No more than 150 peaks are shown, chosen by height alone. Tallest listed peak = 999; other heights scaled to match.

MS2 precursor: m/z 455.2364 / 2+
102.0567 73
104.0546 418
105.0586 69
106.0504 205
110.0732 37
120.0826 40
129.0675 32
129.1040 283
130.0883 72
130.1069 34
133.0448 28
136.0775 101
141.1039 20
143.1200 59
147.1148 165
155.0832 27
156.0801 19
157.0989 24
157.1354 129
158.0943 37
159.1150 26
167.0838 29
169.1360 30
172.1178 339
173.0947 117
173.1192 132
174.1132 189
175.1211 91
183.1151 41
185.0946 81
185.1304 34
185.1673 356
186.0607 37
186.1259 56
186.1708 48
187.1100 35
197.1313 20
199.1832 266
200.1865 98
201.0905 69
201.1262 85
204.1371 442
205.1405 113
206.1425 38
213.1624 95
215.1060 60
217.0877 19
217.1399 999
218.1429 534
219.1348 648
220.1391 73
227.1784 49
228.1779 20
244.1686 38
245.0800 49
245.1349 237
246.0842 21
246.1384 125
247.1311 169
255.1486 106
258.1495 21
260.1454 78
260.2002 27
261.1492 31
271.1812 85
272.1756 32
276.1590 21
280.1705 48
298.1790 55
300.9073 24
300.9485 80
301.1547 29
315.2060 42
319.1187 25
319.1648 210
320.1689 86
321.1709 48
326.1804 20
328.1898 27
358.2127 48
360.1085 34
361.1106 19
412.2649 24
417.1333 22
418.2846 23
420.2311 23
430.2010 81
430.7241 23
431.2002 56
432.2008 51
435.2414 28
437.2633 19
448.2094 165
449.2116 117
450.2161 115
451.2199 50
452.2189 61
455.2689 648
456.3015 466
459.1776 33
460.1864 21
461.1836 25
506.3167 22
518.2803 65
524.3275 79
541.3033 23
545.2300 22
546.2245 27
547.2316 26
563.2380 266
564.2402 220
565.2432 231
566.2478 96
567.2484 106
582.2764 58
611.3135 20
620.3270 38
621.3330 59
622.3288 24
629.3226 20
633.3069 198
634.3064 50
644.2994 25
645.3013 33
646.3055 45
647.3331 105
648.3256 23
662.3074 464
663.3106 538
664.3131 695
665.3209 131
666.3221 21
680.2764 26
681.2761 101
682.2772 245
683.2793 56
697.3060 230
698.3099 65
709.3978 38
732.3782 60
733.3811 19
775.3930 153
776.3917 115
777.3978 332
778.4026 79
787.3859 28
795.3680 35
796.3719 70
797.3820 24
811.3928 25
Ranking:
1. LVDM[Oxidation]YPR [99%]
Modifications: oxidation on M4
Calculated mass: 908.4426 Da
Precursor error: +17.2 ppm
Intensity explained: 16%
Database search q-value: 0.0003
Precursor neutral mass: 908.458 Da
Stretches of unproven order: none
Labelled peaks: 104.0546: Imm-M; 185.1673: a2; 565.2432: y4-NH3; 697.3060: y5; 633.3069: y5-CH4SO; 255.1486: y2-NH3; 136.0775: Imm-Y; 566.2478: y4-NH3 13C; 213.1624: b2; 175.1211: y1; 796.3719: y6; 105.0586: Imm-M 13C; 518.2803: y4-CH4SO; 698.3099: y5 13C; 732.3782: y6-CH4SO; 582.2764: y4; 634.3064: y5-CH4SO 13C; 186.1708: a2 13C; 158.0943: y1-NH3; 272.1756: y2; 435.2414: y3; 328.1898: b3; 680.2764: y5-NH3; 797.3820: y6 13C; 733.3811: y6-CH4SO 13C

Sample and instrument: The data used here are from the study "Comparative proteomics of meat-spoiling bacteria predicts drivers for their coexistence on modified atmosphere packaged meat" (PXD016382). Sample details: material: bacterial cells; medium: meat simulation medium; time: exponential growth phase. The proteins had been digested by trypsin. Acquisition details: instrument Q Exactive HF-X, fragmentation HCD.